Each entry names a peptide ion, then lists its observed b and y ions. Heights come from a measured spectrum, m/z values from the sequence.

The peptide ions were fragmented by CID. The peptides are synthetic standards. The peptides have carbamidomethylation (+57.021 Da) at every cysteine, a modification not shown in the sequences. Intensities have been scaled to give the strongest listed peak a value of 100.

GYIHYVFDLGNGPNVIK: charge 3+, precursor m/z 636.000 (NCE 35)
221.092, 2 [b2]
260.197, 23 [y2]
285.684, 9 [y5 2+]
334.176, 2 [b3]
359.265, 6 [y3]
371.216, 8 [y7 2+]
399.727, 6 [y8 2+]
440.721, 5 [b7 2+]
456.269, 12 [y9 2+]
471.235, 4 [b4]
473.308, 5 [y4]
498.235, 12 [b8 2+]
513.783, 11 [y10 2+]
554.777, 68 [b9 2+]
570.361, 29 [y5]
583.287, 49 [b10 2+]
587.317, 13 [y11 2+]
627.382, 87 [y6]
668.820, 28 [b12 2+]
717.346, 3 [b13 2+]
718.383, 3 [y13 2+]
733.367, 14 [b6]
741.425, 40 [y7]
774.367, 5 [b14 2+]
786.912, 2 [y14 2+]
798.447, 49 [y8]
823.902, 100 [b15 2+]
843.454, 4 [y15 2+]
880.435, 72 [b7]
911.531, 5 [y9]
924.986, 2 [y16 2+]
995.462, 28 [b8]
1026.558, 2 [y10]
1108.546, 8 [b9]
1165.568, 6 [b10]
1173.626, 1 [y11]

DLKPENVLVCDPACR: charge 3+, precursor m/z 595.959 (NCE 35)
175.119, 3 [y1]
227.637, 5 [b4 2+]
229.118, 2 [b2]
252.123, 5 [y4 2+]
292.158, 1 [b5 2+]
309.637, 4 [y5 2+]
335.150, 4 [y2]
357.213, 17 [b3]
389.652, 35 [y6 2+]
398.714, 18 [b7 2+]
406.187, 5 [y3]
439.186, 41 [y7 2+]
454.266, 3 [b4]
455.256, 68 [b8 2+]
495.728, 17 [y8 2+]
503.239, 44 [y4]
504.790, 82 [b9 2+]
545.263, 3 [y9 2+]
583.309, 15 [b5]
584.805, 71 [b10 2+]
602.284, 2 [y10 2+]
618.266, 47 [y5]
642.319, 44 [b11 2+]
666.805, 4 [y11 2+]
690.845, 14 [b12 2+]
697.352, 10 [b6]
715.332, 12 [y12 2+]
726.364, 8 [b13 2+]
778.297, 100 [y6]
779.379, 51 [y13 2+]
796.420, 39 [b7]
806.379, 21 [b14 2+]
835.921, 5 [y14 2+]
877.365, 43 [y7]
909.504, 38 [b8]
990.450, 7 [y8]
1008.572, 23 [b9]
1283.630, 1 [b11]

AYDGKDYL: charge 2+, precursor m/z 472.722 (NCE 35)
235.108, 29 [b2]
295.165, 1 [y2]
350.135, 11 [b3]
407.156, 4 [b4]
437.203, 8 [y7 2+]
595.309, 17 [y5]
650.278, 2 [b6]
710.336, 100 [y6]
813.341, 16 [b7]
873.399, 1 [y7]

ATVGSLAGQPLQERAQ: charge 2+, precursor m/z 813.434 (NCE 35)
329.182, 1 [b4]
374.215, 6 [y3]
485.259, 1 [y8 2+]
503.257, 10 [y4]
513.770, 2 [y9 2+]
529.298, 5 [b6]
600.335, 7 [b7]
605.831, 2 [y11 2+]
631.316, 15 [y5]
649.347, 4 [y12 2+]
657.357, 3 [b8]
677.857, 17 [y13 2+]
704.881, 14 [b14 2+]
727.392, 13 [y14 2+]
740.399, 29 [b15 2+]
744.400, 2 [y6]
777.915, 2 [y15 2+]
785.415, 32 [b9]
841.453, 100 [y7]
882.468, 1 [b10]
969.511, 10 [y8]
995.552, 7 [b11]
1026.533, 47 [y9]
1097.570, 27 [y10]
1123.611, 8 [b12]
1210.654, 3 [y11]
1252.653, 6 [b13]
1297.686, 2 [y12]
1354.707, 2 [y13]
1408.754, 2 [b14]
1479.791, 7 [b15]

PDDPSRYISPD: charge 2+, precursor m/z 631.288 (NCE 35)
213.087, 4 [b2]
231.098, 66 [y2]
318.130, 44 [y3]
328.114, 32 [b3]
416.185, 3 [b7 2+]
425.167, 1 [b4]
431.214, 1 [y4]
467.735, 5 [y8 2+]
472.727, 4 [b8 2+]
512.199, 1 [b5]
516.243, 16 [b9 2+]
525.249, 3 [y9 2+]
564.770, 15 [b10 2+]
582.762, 5 [y10 2+]
594.277, 8 [y5]
668.300, 9 [b6]
750.378, 4 [y6]
831.363, 7 [b7]
837.410, 3 [y7]
934.463, 64 [y8]
944.447, 95 [b8]
1031.479, 100 [b9]
1049.490, 14 [y9]
1164.517, 4 [y10]

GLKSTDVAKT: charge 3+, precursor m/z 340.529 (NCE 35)
120.066, 3 [y1]
171.113, 16 [b2]
209.637, 30 [y4 2+]
244.147, 3 [b5 2+]
248.160, 7 [y2]
267.150, 8 [y5 2+]
299.208, 2 [b3]
301.661, 57 [b6 2+]
317.674, 4 [y6 2+]
319.198, 100 [y3]
351.195, 14 [b7 2+]
361.190, 1 [y7 2+]
386.240, 3 [b4]
418.266, 47 [y4]
425.237, 79 [y8 2+]
450.761, 3 [b9 2+]
481.779, 1 [y9 2+]
487.287, 5 [b5]
533.293, 5 [y5]
602.314, 47 [b6]

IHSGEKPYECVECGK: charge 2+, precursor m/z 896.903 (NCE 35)
338.182, 9 [b3]
364.165, 26 [y3]
395.204, 3 [b4]
493.208, 9 [y4]
521.254, 2 [b9 2+]
524.246, 19 [b5]
571.236, 4 [y9 2+]
592.276, 11 [y5]
601.269, 2 [b10 2+]
635.284, 8 [y10 2+]
652.341, 19 [b6]
699.805, 1 [y11 2+]
715.324, 6 [b12 2+]
749.394, 5 [b7]
752.307, 13 [y6]
771.832, 51 [y13 2+]
795.340, 6 [b13 2+]
823.851, 13 [b14 2+]
840.361, 41 [y14 2+]
881.349, 15 [y7]
912.457, 5 [b8]
1041.500, 16 [b9]
1044.412, 6 [y8]
1141.465, 100 [y9]
1201.531, 8 [b10]
1269.560, 27 [y10]
1300.599, 7 [b11]
1398.603, 2 [y11]
1429.642, 25 [b12]
1455.624, 19 [y12]
1542.656, 30 [y13]
1589.672, 2 [b13]
1646.694, 1 [b14]

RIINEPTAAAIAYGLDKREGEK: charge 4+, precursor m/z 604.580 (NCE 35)
249.163, 2 [b4 2+]
270.192, 3 [b2]
309.664, 2 [y5 2+]
313.685, 3 [b5 2+]
333.177, 3 [y3]
362.211, 4 [b6 2+]
373.711, 29 [y6 2+]
383.277, 11 [b3]
412.735, 6 [b7 2+]
422.554, 5 [y11 3+]
431.225, 17 [y7 2+]
448.253, 9 [b8 2+]
460.249, 9 [y12 3+]
462.219, 24 [y4]
483.772, 17 [b9 2+]
487.767, 3 [y8 2+]
497.319, 23 [b4]
507.607, 12 [y14 3+]
516.278, 10 [y9 2+]
519.291, 23 [b10 2+]
531.286, 15 [y15 3+]
564.969, 9 [y16 3+]
575.833, 15 [b11 2+]
597.809, 10 [y10 2+]
611.351, 4 [b12 2+]
618.321, 5 [y5]
626.362, 59 [b5]
633.328, 40 [y11 2+]
640.334, 4 [y18 3+]
652.034, 4 [b18 3+]
678.348, 5 [y19 3+]
689.870, 100 [y12 2+]
692.883, 20 [b13 2+]
695.048, 7 [b19 3+]
716.043, 13 [y20 3+]
721.394, 7 [b14 2+]
723.415, 15 [b6]
725.388, 51 [y13 2+]
746.416, 33 [y6]
753.737, 5 [y21 3+]
757.069, 33 [b21 3+]
760.907, 97 [y14 2+]
777.936, 10 [b15 2+]
796.426, 55 [y15 2+]
824.462, 8 [b7]
835.449, 11 [b16 2+]
846.949, 14 [y16 2+]
861.442, 3 [y7]
895.500, 37 [b8]
959.997, 2 [y18 2+]
966.537, 2 [b9]
1037.574, 5 [b10]

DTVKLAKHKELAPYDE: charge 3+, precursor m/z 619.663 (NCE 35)
263.087, 10 [y2]
426.151, 1 [y3]
447.264, 1 [b8 2+]
511.311, 6 [b9 2+]
523.203, 30 [y4]
551.264, 7 [y9 2+]
557.329, 3 [b5]
575.833, 4 [b10 2+]
594.241, 6 [y5]
628.366, 4 [b6]
632.375, 13 [b11 2+]
667.893, 75 [b12 2+]
707.325, 4 [y6]
716.420, 10 [b13 2+]
756.461, 6 [b7]
771.420, 6 [y13 2+]
797.951, 100 [b14 2+]
820.954, 4 [y14 2+]
836.367, 1 [y7]
855.465, 92 [b15 2+]
871.478, 3 [y15 2+]
964.462, 3 [y8]

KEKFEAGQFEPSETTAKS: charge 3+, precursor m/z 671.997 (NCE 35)
234.145, 2 [y2]
258.145, 2 [b2]
367.198, 1 [b6 2+]
386.240, 2 [b3]
395.708, 1 [b7 2+]
406.230, 4 [y4]
410.706, 27 [y8 2+]
459.738, 9 [b8 2+]
507.277, 5 [y5]
533.308, 18 [b4]
548.761, 3 [y10 2+]
597.793, 75 [b10 2+]
612.791, 3 [y11 2+]
636.320, 14 [y6]
641.302, 10 [y12 2+]
646.320, 7 [b11 2+]
662.351, 15 [b5]
689.836, 1 [b12 2+]
723.352, 7 [y7]
733.388, 6 [b6]
741.341, 2 [y14 2+]
754.357, 5 [b13 2+]
790.409, 6 [b7]
804.881, 3 [b14 2+]
814.876, 2 [y15 2+]
820.405, 100 [y8]
855.404, 7 [b15 2+]
878.923, 3 [y16 2+]
890.923, 40 [b16 2+]
918.468, 12 [b8]
943.444, 12 [y17 2+]
949.447, 17 [y9]
954.971, 9 [b17 2+]
1065.536, 4 [b9]
1096.516, 9 [y10]
1194.579, 9 [b10]

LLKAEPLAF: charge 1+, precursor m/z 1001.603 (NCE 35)
355.270, 2 [b3]
426.307, 5 [b4]
447.260, 17 [y4]
555.350, 55 [b5]
576.303, 4 [y5]
647.340, 2 [y6]
652.403, 3 [b6]
765.487, 23 [b7]
775.435, 18 [y7]
836.524, 100 [b8]
888.519, 1 [y8]

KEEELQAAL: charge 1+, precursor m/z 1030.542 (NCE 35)
387.187, 1 [b3]
515.319, 1 [y5]
516.230, 4 [b4]
629.314, 13 [b5]
757.373, 23 [b6]
773.404, 2 [y7]
828.410, 57 [b7]
899.447, 100 [b8]

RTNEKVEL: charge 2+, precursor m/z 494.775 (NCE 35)
244.658, 1 [y4 2+]
258.156, 3 [b2]
261.145, 9 [y2]
315.172, 3 [b5 2+]
360.213, 7 [y3]
364.706, 25 [b6 2+]
366.200, 2 [y6 2+]
372.199, 10 [b3]
416.724, 2 [y7 2+]
429.227, 100 [b7 2+]
488.308, 6 [y4]
501.242, 25 [b4]
629.337, 53 [b5]
728.405, 90 [b6]
832.441, 2 [y7]
857.448, 3 [b7]